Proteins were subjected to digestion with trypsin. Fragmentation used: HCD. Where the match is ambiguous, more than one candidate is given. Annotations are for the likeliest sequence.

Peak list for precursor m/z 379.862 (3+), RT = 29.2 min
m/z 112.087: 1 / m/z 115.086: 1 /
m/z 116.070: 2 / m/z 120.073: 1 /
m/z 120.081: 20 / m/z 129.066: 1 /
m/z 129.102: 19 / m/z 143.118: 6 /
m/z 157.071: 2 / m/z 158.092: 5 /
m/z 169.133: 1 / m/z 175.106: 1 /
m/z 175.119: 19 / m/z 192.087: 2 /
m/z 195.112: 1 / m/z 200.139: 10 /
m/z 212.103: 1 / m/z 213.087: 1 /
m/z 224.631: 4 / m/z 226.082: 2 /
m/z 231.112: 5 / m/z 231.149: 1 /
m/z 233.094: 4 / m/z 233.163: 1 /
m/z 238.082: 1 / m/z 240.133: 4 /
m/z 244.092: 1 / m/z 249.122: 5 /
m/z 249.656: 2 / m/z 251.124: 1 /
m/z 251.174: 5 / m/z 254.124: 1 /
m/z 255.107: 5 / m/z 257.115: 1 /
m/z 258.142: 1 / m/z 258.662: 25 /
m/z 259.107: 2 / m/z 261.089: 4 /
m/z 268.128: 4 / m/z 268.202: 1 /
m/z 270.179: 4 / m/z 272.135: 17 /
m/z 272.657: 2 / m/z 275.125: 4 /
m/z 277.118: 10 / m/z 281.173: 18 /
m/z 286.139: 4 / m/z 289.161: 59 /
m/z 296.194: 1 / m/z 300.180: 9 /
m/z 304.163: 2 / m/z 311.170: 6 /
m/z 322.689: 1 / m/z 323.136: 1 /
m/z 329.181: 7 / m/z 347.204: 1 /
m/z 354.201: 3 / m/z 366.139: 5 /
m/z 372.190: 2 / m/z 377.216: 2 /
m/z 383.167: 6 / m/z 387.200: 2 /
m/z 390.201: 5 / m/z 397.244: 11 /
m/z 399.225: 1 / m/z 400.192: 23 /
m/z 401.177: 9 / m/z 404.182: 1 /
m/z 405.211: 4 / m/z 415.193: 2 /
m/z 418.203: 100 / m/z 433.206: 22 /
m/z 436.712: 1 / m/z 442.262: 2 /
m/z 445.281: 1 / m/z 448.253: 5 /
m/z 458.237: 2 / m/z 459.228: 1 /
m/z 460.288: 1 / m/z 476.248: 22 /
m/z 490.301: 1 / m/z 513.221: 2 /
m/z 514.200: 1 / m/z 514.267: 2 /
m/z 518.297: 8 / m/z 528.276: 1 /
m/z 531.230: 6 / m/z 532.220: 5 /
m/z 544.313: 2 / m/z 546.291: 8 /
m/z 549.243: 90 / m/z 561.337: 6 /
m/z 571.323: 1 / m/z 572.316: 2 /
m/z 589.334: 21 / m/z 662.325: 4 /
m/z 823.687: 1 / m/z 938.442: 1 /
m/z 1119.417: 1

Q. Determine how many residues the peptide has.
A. The peptide has 9 residues.

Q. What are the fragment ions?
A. y1+ at 175.119, y2+ at 289.161, y3+ at 418.203, y4+ at 549.243, y4++ at 275.125, y5+ at 662.325, y7+ at 938.442, b2+ at 200.139, b3+ at 329.181, b4+ at 476.248, b5+ at 589.334, y1-NH3+ at 158.092, y2-NH3+ at 272.135, y3-H2O+ at 400.192, y3-NH3+ at 401.177, y4-H2O+ at 531.230, y4-NH3+ at 532.220, b3-H2O+ at 311.170, b4-H2O+ at 458.237, b5-H2O+ at 571.323, a4+ at 448.253, a5+ at 561.337, internal EN-H2O at 226.082, internal ME-CO at 233.094, internal KE-H2O at 240.133, internal EN at 244.092, internal EF-CO at 249.122, internal KE at 258.142, internal EF-H2O at 259.107, internal ME at 261.089, internal EF at 277.118, internal EFL-H2O at 372.190, internal KEF-H2O at 387.200, internal EFL at 390.201, internal KEF at 405.211, internal KEFL at 518.297, imm. R-NH3 at 112.087, imm. F at 120.081

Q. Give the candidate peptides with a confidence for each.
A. AKEFLMENR
P(correct): 99%

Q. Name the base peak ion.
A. The signal at m/z 418.203 corresponds to y3+, namely the last 3 residues (ENR), charge 1+.

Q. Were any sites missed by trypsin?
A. Number missed: 1, directly after K2.

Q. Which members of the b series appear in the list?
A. b2, b3, b4 and b5.